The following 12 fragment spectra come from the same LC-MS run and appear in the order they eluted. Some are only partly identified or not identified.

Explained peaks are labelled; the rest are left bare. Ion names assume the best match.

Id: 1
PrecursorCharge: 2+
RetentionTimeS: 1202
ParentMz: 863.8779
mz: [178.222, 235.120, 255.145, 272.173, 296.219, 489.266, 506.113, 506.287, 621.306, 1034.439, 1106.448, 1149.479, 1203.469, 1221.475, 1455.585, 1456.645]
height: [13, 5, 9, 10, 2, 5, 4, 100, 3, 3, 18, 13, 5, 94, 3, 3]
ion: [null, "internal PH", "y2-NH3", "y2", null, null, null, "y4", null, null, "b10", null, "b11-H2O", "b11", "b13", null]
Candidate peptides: {"GFSANVEYTDDPHPR with a sodium ion in place of a proton (+21.982 Da) (unlocalised)": "uncertain"}
Precursor neutral mass: 1725.741 Da

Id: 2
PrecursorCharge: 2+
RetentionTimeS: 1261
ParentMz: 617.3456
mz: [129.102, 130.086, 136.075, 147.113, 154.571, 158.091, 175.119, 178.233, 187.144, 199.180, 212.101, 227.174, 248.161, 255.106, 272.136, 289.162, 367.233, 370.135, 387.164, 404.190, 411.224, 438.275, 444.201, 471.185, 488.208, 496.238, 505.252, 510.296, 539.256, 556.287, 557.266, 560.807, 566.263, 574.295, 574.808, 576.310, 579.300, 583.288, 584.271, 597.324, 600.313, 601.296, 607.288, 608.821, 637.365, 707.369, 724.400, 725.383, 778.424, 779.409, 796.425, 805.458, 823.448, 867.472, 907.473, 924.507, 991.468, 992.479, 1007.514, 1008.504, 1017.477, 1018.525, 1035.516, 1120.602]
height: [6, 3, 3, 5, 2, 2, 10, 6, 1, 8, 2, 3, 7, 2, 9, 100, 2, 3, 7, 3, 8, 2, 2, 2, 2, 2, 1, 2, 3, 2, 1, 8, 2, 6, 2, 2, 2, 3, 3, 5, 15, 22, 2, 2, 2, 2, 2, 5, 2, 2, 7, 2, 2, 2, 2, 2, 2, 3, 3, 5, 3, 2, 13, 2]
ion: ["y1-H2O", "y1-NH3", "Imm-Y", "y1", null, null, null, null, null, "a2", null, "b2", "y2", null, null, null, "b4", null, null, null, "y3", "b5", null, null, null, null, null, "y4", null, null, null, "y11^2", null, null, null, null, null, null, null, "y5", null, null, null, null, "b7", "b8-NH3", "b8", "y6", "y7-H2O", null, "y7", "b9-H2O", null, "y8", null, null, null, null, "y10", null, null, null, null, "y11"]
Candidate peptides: {"LIT(-h2o)GAAQSVYTK": "probable"}
Elemental formula: C56H92N14O17 | Precursor neutral mass: 1232.677 Da | Order taken from the database: T3-G4

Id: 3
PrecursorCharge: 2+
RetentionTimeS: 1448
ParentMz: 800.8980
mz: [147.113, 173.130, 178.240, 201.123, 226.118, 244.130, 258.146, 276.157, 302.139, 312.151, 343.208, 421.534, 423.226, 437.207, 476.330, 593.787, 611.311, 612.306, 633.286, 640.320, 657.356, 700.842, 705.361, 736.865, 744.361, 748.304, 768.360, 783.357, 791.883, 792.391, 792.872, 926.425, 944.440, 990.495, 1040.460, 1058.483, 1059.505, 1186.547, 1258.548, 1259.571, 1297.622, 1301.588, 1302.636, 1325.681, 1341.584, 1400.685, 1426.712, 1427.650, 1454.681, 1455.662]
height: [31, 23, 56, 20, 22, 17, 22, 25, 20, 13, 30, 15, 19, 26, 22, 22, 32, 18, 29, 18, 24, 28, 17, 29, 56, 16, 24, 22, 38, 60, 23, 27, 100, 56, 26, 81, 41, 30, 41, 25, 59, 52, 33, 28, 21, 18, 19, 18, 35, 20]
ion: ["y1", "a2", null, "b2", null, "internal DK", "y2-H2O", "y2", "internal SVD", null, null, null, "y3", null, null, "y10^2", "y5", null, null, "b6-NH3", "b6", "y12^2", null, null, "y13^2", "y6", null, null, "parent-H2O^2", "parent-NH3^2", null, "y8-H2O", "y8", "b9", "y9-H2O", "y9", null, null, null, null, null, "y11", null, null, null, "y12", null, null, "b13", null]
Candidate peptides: {"ISVDKNPVDTSFEK + a sodium ion in place of a proton (+21.982 Da) (site open)": "probable"}
Precursor neutral mass: 1599.781 Da

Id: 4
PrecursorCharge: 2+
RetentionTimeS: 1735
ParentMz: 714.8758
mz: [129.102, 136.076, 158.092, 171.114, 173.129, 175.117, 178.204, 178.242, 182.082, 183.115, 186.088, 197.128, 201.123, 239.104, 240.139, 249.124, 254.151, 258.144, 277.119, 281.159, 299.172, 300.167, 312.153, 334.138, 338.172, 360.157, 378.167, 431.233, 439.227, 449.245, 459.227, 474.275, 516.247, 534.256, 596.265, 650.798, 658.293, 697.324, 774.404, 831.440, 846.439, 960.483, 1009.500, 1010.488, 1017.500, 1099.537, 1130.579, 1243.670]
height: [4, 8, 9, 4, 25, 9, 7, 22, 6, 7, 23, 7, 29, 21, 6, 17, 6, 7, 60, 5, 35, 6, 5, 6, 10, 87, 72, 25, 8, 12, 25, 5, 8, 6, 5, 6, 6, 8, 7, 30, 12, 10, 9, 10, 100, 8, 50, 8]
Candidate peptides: unassigned
Precursor neutral mass: 1427.737 Da

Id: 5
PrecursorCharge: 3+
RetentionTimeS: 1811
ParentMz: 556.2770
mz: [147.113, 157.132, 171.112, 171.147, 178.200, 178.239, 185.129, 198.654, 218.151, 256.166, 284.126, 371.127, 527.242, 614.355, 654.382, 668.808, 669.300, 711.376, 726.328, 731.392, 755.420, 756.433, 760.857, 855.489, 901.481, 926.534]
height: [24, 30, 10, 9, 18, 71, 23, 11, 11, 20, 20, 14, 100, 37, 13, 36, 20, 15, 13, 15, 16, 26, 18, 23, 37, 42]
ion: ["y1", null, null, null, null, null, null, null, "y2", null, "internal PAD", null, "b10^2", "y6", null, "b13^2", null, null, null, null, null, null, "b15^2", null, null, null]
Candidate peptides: {"SGFNAPEAIKPADIAK with a calcium ion in place of two protons (+37.947 Da) (unlocalised)": "uncertain"}
Precursor neutral mass: 1665.809 Da

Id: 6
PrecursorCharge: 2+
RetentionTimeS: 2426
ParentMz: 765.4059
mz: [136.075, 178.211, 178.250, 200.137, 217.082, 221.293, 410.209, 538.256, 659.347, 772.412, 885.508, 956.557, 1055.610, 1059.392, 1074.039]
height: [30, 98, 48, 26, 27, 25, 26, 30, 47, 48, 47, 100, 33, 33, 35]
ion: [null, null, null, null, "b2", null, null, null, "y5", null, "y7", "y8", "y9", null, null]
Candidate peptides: {"SEEQVALLDLQQR as its M+1 isotope": "probable"}
Elemental formula: C64H109N19O24 | Precursor neutral mass: 1528.797 Da (M+1 peak) | Order taken from the database: S1-E2, E3-Q4, D9-R13

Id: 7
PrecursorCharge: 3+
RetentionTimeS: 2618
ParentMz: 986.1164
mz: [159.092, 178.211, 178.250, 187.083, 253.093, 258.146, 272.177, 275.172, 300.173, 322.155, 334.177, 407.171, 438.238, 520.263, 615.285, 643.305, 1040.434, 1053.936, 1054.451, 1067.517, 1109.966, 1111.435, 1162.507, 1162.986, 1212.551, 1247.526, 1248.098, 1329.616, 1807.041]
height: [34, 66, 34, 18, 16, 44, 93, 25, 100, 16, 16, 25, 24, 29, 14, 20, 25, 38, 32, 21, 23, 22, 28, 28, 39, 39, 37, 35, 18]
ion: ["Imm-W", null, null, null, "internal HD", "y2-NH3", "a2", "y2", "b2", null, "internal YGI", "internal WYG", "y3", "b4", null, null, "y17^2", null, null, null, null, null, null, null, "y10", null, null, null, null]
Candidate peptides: {"IWYGIATAHDFESHDGMTEENLYQK as its M+1 isotope": "probable"}
Elemental formula: C132H187N33O43S | Precursor neutral mass: 2955.327 Da (M+1 peak) | Order taken from the database: I1-W2, Y3-G4, I5-A8, H9-D15, G16-L22, Q24-K25

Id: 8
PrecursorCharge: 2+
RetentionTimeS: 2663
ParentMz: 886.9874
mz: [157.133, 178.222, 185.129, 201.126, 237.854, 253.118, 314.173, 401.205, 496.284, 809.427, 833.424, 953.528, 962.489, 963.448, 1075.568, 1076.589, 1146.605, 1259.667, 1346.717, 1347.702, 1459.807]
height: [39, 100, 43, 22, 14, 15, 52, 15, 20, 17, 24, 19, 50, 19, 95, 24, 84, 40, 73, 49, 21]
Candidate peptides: unknown
Precursor neutral mass: 1771.960 Da

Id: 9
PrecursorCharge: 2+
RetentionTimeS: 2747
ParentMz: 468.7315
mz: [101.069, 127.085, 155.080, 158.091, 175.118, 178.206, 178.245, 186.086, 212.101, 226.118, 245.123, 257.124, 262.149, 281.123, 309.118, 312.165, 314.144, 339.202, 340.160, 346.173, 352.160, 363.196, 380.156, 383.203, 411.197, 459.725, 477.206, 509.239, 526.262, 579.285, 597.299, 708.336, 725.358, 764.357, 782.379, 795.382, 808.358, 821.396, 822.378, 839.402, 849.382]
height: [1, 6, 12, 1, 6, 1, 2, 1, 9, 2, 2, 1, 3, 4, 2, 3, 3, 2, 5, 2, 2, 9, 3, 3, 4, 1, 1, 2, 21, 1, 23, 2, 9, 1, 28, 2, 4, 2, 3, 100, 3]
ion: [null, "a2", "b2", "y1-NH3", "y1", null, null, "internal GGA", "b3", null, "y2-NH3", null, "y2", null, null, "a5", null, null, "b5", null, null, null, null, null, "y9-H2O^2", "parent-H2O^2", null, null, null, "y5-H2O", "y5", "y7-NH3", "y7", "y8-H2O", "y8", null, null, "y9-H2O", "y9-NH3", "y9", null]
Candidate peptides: {"PGGGAYTASR": "uncertain", "PGGGYATASR": "outside chance"}
These differ by one swap of neighbours.
Precursor neutral mass: 935.448 Da

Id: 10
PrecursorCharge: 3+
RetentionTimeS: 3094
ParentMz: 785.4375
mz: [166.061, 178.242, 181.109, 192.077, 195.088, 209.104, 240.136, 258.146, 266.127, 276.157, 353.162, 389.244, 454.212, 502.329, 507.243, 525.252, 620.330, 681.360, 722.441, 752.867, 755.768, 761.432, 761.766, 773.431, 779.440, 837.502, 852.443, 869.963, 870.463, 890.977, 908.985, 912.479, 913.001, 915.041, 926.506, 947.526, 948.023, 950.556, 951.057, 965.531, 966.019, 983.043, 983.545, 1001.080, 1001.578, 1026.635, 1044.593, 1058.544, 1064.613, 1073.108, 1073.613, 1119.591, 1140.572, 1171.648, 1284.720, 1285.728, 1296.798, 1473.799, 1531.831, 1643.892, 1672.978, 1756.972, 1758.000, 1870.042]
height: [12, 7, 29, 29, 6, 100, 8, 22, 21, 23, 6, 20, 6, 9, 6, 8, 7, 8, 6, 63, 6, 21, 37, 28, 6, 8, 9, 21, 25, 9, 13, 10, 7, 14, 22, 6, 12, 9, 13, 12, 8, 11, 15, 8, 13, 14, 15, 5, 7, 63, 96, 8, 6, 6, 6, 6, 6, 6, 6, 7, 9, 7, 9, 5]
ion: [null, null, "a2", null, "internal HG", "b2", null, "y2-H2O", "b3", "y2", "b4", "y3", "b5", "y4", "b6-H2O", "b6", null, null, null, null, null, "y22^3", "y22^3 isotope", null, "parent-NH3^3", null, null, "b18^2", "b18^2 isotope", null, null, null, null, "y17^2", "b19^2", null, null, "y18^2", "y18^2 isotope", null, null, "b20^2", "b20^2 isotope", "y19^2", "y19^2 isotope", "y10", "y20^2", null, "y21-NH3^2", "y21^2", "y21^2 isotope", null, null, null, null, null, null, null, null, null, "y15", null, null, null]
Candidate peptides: {"AHGSTAGVTEFLRPSVAGLLLEK as its M+1 isotope": "secure"}
Elemental formula: C105H173N29O32 | Precursor neutral mass: 2353.291 Da (M+1 peak) | Order taken from the database: G7-V8, T9-R13, P14-G18, E22-K23

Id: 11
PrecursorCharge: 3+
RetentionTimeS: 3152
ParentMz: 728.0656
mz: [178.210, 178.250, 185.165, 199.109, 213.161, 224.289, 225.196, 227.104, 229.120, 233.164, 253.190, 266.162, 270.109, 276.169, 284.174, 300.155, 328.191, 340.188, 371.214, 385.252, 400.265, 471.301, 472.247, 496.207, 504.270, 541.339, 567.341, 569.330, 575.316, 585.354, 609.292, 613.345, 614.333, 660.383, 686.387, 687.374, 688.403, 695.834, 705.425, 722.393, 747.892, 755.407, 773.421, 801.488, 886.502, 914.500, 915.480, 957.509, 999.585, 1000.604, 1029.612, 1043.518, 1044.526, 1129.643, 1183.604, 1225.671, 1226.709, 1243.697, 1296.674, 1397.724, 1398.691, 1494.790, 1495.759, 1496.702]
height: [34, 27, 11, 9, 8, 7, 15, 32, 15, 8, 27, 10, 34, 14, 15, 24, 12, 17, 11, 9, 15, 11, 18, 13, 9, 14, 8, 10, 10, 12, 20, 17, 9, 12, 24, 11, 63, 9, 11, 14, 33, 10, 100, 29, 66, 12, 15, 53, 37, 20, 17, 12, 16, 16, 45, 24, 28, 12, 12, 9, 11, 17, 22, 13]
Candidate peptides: unidentified
Precursor neutral mass: 2181.175 Da

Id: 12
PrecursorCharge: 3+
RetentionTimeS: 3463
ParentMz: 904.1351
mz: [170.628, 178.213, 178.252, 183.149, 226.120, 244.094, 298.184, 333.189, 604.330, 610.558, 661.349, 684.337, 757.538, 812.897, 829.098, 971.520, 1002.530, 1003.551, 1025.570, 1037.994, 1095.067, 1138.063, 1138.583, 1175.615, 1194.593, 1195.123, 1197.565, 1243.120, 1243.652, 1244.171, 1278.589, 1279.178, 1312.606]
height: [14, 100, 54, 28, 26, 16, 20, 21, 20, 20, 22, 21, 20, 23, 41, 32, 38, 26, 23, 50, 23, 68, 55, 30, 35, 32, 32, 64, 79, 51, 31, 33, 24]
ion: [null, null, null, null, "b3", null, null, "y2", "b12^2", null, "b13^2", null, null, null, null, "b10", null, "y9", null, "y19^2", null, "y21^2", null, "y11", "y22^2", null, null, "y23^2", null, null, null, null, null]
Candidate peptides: {"GPAPLSLALEHVNVDGDGNVLLSSWK plus a sodium ion in place of a proton (+21.982 Da), site not determined": "uncertain"}
Precursor neutral mass: 2709.383 Da

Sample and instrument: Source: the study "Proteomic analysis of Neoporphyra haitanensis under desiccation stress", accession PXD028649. The origin of the sample is Pyropia haitanensis. Recorded for this sample: material: thalli; treatment: hydrated (control). Enzyme: trypsin. Fragmentation: HCD; instrument: Orbitrap Fusion Lumos.